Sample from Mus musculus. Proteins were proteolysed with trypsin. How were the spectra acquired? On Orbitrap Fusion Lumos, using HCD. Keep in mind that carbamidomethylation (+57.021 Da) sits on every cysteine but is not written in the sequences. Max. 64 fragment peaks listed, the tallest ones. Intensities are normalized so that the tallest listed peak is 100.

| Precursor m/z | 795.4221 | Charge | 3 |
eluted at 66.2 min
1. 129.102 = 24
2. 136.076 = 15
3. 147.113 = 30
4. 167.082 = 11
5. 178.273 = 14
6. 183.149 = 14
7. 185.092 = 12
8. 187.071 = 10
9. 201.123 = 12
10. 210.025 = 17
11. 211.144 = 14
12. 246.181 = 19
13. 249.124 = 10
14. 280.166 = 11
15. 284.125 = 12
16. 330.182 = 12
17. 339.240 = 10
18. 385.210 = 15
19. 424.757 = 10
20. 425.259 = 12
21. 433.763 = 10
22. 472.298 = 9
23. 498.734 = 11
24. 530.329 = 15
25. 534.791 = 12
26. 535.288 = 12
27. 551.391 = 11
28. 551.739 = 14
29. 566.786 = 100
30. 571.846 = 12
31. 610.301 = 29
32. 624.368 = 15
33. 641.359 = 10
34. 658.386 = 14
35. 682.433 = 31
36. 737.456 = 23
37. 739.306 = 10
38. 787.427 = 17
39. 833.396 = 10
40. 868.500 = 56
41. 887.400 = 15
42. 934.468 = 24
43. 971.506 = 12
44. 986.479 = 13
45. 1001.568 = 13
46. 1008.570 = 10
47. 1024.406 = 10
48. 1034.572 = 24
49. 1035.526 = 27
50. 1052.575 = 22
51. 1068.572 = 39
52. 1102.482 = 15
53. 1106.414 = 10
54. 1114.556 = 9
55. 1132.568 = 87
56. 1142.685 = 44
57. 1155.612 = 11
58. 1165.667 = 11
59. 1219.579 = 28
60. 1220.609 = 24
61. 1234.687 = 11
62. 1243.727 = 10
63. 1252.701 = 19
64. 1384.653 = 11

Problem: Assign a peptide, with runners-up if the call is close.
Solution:
  ADPIKVLMPSLSPTM(ox)EQGNIVK | 99%

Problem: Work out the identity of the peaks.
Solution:
- 129.102: y1-18
- 147.113: y1
- 167.082: PS-18 internal
- 183.149: PI-28 internal
- 185.092: PS internal
- 187.071: b2
- 201.123: SL internal
- 211.144: PI internal
- 246.181: y2
- 284.125: b3
- 339.240: PIK internal
- 385.210: y7-18^2+
- 472.298: KVLM internal
- 530.329: y5
- 534.791: y10-64^2+
- 535.288: y10-64^2+ M+1
- 551.391: PIKVL internal
- 566.786: y10^2+
- 610.301: y11^2+
- 624.368: b6
- 641.359: y6-17
- 658.386: y6
- 682.433: PIKVLM internal
- 737.456: b7
- 787.427: y7
- 868.500: b8
- 934.468: y8
- 1034.572: b10-18
- 1035.526: y9
- 1052.575: b10
- 1068.572: y10-64
- 1114.556: y10-18
- 1132.568: y10
- 1165.667: b11
- 1219.579: y11
- 1234.687: b12-18
- 1252.701: b12

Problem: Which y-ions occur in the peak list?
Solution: y1, y2, y5, y6, y7, y8, y9, y10 and y11.

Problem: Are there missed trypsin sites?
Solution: Yes; the enzyme missed 1, after K5.